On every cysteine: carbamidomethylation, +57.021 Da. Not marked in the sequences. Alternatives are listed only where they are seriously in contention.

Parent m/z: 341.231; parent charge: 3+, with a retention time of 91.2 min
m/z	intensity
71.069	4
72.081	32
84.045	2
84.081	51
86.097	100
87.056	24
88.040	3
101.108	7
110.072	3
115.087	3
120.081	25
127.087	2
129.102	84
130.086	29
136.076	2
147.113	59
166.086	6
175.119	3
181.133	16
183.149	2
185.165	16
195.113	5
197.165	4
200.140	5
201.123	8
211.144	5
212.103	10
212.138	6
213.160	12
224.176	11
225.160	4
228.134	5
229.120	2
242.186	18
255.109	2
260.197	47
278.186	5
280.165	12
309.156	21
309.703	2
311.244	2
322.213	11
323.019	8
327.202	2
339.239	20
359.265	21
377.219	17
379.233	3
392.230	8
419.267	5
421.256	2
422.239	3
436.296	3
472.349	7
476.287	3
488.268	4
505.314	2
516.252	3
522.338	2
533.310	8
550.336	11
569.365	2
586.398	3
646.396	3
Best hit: KLPPNIVLK
Chance of being right: 99%
Explained intensity: 80% | Backbone bonds with an ion: 7 of 8 | Organism: Homo sapiens | Neutral mass: 1020.671 Da
Annotation: 147.113 = y1 +K | 260.197 = y2 +L | 359.265 = y3 +V | 472.349 = y4 +I | 586.398 = y5 +N | 242.186 = b2 +KL | 339.239 = b3 +P | 436.296 = b4 +P | 550.336 = b5 +N | 129.102 = y1-H2O | 130.086 = y1-NH3 | 569.365 = y5-NH3 | 224.176 = b2-H2O | 225.160 = b2-NH3 | 322.213 = b3-NH3 | 419.267 = b4-NH3 | 533.310 = b5-NH3 | 646.396 = b6-NH3 | 101.108 = a1 | 311.244 = a3 | 522.338 = a5 | 183.149 = int LP-CO | 185.165 = int IV-CO | 195.113 = int PP | 200.140 = int NI-CO | 211.144 = int LP | 212.103 = int PN | 213.160 = int IV | 228.134 = int NI | 309.156 = int PPN | 327.202 = int NIV | 422.239 = int LPPN | 72.081 = V immonium | 84.081 = K-NH3 immonium | 86.097 = L/I immonium | 87.056 = N immonium

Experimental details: Sample from Homo sapiens. Recorded for this sample: material: cell line; strain: OVKATE. Digested with trypsin. Ion dissociation was performed by HCD.